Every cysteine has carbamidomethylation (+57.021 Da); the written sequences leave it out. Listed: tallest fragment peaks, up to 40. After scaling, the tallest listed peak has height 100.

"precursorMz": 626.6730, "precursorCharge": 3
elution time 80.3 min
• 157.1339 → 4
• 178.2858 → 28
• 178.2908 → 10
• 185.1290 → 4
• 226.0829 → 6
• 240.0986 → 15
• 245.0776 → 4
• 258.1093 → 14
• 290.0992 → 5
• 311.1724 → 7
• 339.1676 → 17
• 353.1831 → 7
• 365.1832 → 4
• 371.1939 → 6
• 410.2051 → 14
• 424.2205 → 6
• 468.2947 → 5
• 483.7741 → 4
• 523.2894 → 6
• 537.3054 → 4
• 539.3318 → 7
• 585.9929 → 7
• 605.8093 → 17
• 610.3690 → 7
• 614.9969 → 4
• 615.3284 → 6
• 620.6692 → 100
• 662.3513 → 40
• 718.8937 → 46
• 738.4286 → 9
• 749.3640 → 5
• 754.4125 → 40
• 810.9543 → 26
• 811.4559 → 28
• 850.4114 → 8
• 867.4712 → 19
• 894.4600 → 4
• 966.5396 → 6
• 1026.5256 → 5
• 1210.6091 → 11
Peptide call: E[Methyl]NLALLDEVEQAAHALK
Estimated probability: 90%
Formula: C82H136N22O28; Calculated mass: 1876.9894 Da; Precursor mass error: +4.1 ppm; Share of listed intensity explained: 77%; Bond coverage: 11 of 16; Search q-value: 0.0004; Protein: UPF0231 protein YacL (yacL, P0A8E6); Observed mass: 1876.997 Da; Stretches of unproven order: E1-N2, D7-E8, H14-K17
Ion assignments:
ion	m/z
y4	468.2947
y5	539.3318
y6	610.3690
y7	738.4286
y8	867.4712
y9	966.5396
y9^2	483.7741
y11	1210.6091
y11^2	605.8093
y12^2	662.3513
y13^2	718.8937
y14^2	754.4125
y15^2	810.9543
b2	258.1093
b3	371.1939
b2-H2O	240.0986
b3-H2O	353.1831
b4-H2O	424.2205
b5-H2O	537.3054
b8-H2O	894.4600
precursor-H2O^3	620.6692
internal LA-CO	157.1339
internal LA	185.1290
internal DE	245.0776
y15^2 iso1	811.4559

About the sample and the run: organism=Escherichia coli. Proteins were cut into peptides with trypsin. Run on Orbitrap Fusion Lumos, fragmented with HCD.